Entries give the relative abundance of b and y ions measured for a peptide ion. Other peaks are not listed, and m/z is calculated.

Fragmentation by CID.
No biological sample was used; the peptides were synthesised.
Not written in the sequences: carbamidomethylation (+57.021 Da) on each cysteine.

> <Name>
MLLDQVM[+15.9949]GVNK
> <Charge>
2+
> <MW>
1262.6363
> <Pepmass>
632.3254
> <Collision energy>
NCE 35
"Ion m/z","int","annotation"
"245.13","330","b2+"
"261.16","271","y2+"
"332.18","2","y6++"
"358.22","204","b3+"
"360.22","28","y3+"
"396.21","19","y7++"
"417.25","377","y4+"
"453.72","10","y8++"
"473.24","185","b4+"
"510.26","602","y9++"
"564.28","489","y5+"
"566.81","186","y10++"
"601.30","143","b5+"
"663.35","329","y6+"
"700.37","217","b6+"
"791.41","351","y7+"
"847.41","233","b7+"
"904.43","35","b8+"
"906.43","999","y8+"
"1003.50","501","b9+"
"1019.52","949","y9+"
"1117.54","136","b10+"
"1132.60","57","y10+"

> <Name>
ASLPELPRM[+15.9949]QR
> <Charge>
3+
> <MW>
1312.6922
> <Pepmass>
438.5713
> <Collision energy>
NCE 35
"Ion m/z","int","annotation"
"152.09","1","y2++"
"159.08","19","b2+"
"175.12","1","y1+"
"272.16","19","b3+"
"303.18","1","y2+"
"303.66","1","y4++"
"352.19","4","y5++"
"369.21","2","b4+"
"408.73","15","y6++"
"432.75","78","b8++"
"450.21","1","y3+"
"473.25","9","y7++"
"498.26","1","b5+"
"506.27","1","b9++"
"521.78","999","y8++"
"570.30","1","b10++"
"578.32","142","y9++"
"606.31","1","y4+"
"611.34","1","b6+"
"621.83","27","y10++"
"703.37","1","y5+"
"708.39","1","b7+"
"864.49","1","b8+"

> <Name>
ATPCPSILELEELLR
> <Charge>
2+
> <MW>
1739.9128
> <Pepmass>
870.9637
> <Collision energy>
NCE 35
"Ion m/z","int","annotation"
"288.20","1","y2+"
"401.29","3","y3+"
"430.18","9","b4+"
"530.33","6","y4+"
"564.34","1","y9++"
"614.26","1","b6+"
"656.38","5","y11++"
"659.37","8","y5+"
"727.34","9","b7+"
"736.39","2","y12++"
"772.46","6","y6+"
"784.92","999","y13++"
"835.45","10","y14++"
"840.43","9","b8+"
"901.50","10","y7+"
"969.47","2","b9+"
"1014.58","19","y8+"
"1082.56","3","b10+"
"1127.67","2","y9+"
"1211.60","3","b11+"
"1214.70","2","y10+"
"1311.75","71","y11+"
"1340.64","2","b12+"
"1453.72","2","b13+"
"1471.78","4","y12+"
"1566.81","5","b14+"
"1568.84","10","y13+"